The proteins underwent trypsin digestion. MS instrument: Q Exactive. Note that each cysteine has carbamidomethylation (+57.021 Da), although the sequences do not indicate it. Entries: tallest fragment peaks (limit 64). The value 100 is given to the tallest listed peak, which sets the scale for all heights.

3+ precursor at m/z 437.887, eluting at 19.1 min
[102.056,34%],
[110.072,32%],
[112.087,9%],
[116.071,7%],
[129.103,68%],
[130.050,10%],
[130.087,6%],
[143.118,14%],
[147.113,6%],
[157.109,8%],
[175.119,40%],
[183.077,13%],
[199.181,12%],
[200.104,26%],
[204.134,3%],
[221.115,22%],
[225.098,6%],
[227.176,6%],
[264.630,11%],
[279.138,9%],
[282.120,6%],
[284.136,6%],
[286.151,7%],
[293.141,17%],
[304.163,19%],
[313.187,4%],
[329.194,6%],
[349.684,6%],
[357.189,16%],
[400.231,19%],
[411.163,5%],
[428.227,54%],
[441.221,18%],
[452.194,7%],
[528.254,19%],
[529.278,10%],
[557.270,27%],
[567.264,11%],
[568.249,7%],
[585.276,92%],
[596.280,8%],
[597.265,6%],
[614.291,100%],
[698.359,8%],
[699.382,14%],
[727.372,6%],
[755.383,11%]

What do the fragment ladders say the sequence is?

The precursor, m/z 437.887 with charge state 3+, has neutral mass 1310.639 Da.

The y series goes from the C-terminus, and its starting value is water plus a proton (19.018):
y1 175.119: +156.101 = R
y2 304.163: +129.044 = E
y3 441.221: +137.058 = H
y4 528.254: +87.033 = S
y5 585.276: +57.022 = G
y6 698.359: +113.083 = L/I
y7 755.383: +57.024 = G
Between the last y ion and the whole peptide (MH+): 556.26 = an open gap

Here is the b series, read from the N-terminus and starting from a proton (1.007):
b2 286.151: +285.144 = a gap that may be E + R, or V + W (this step gives no order)
b3 357.189: +71.038 = A
b4 428.227: +71.038 = A
b5 557.270: +129.043 = E
b6 614.291: +57.021 = G
b7 727.372: +113.081 = L/I

Combined: <285.144>AAEGLGSHER. These steps give only the mass of each gap. Each L may be isoleucine.

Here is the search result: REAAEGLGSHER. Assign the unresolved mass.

- RE: calculated 285.144, observed 285.144
Peptide mass: 1310.633 Da (calculated).

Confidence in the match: confident, 99%
Fragment assignments: 102.056 = Imm-E, 110.072 = Imm-H, 112.087 = Imm-R-NH3, 157.109 = y1-H2O, 175.119 = y1, 221.115 = y3++, 225.098 = int SH, 264.630 = y4++, 279.138 = b5++, 282.120 = int GSH, 284.136 = y5-H2O++, 286.151 = b2, 293.141 = y5++, 304.163 = y2, 329.194 = a3, 349.684 = y6++, 357.189 = b3, 400.231 = a4, 411.163 = int GSHE, 428.227 = b4, 441.221 = y3, 528.254 = y4, 529.278 = a5, 557.270 = b5, 567.264 = y5-H2O, 568.249 = y5-NH3, 585.276 = y5, 596.280 = b6-H2O, 597.265 = b6-NH3, 614.291 = b6, 698.359 = y6, 699.382 = a7, 727.372 = b7, 755.383 = y7